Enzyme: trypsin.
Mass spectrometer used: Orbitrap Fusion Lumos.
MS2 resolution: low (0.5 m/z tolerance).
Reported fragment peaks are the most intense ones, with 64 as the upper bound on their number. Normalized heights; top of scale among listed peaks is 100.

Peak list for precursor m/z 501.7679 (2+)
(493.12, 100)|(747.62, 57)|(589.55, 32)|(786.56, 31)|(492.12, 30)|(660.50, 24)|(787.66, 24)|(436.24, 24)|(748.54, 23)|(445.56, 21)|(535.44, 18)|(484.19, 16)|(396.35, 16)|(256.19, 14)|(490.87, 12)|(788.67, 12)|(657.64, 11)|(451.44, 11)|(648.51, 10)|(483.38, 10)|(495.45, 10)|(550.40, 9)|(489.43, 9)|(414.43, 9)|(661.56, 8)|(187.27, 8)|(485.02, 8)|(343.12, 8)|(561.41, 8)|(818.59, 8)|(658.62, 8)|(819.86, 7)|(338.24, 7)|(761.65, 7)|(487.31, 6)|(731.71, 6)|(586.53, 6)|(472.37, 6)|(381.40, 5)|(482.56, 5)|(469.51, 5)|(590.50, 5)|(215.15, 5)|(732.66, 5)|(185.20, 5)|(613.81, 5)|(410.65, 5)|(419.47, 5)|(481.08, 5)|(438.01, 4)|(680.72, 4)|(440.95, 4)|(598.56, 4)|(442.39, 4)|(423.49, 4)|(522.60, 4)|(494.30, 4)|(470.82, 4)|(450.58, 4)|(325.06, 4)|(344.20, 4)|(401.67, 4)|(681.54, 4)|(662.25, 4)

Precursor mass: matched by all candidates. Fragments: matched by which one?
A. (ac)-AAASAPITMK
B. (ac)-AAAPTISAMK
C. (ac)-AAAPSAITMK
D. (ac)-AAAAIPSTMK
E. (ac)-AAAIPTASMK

A, namely (ac)-AAASAPITMK. The number of matched b and y ions is 10 for A, 6 for B, 6 for C, 6 for D and 6 for E.

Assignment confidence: 99%
Peak identities: [(589.55, "y5"), (660.50, "y6"), (747.62, "y7"), (818.59, "y8"), (445.56, "y9(2+)"), (185.20, "b2"), (256.19, "b3"), (343.12, "b4"), (414.43, "b5"), (396.35, "b5-H2O"), (493.12, "prec-H2O(2+)"), (590.50, "y5+i"), (661.56, "y6+i"), (748.54, "y7+i")]